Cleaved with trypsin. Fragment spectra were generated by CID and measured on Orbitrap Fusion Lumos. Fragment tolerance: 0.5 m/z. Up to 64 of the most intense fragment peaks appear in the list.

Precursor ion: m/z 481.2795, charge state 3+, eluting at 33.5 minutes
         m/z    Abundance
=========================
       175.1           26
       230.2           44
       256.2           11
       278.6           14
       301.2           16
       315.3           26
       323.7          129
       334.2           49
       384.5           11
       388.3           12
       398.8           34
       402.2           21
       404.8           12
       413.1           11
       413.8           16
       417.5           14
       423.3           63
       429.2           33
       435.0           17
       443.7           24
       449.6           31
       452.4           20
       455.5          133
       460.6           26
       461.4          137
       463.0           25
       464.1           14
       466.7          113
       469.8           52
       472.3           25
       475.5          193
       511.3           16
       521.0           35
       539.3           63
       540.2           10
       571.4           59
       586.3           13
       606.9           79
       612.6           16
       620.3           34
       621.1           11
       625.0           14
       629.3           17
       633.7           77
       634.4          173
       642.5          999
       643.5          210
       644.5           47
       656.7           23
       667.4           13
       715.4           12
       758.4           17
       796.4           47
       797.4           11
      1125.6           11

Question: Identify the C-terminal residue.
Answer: R = arginine.

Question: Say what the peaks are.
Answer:
ion	m/z
y1	175.1
y3++	323.7
b4++	334.2
b5++	398.8
b2	402.2
b6++	455.5
parent-H2O+++	475.5
y6++	521.0
b3	539.3
b3 isotope	540.2
y7++	571.4
b7++	634.4
b4	667.4
b5	796.4
b5 isotope	797.4

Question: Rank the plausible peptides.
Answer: [+229.1629]-ATHQENK[+229.1629]R (0.99)

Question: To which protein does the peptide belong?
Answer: Adaptor protein, phosphotyrosine interacting with PH domain and leucine zipper 1 (Appl1, A0ABK0M7T7), residues 587 to 594.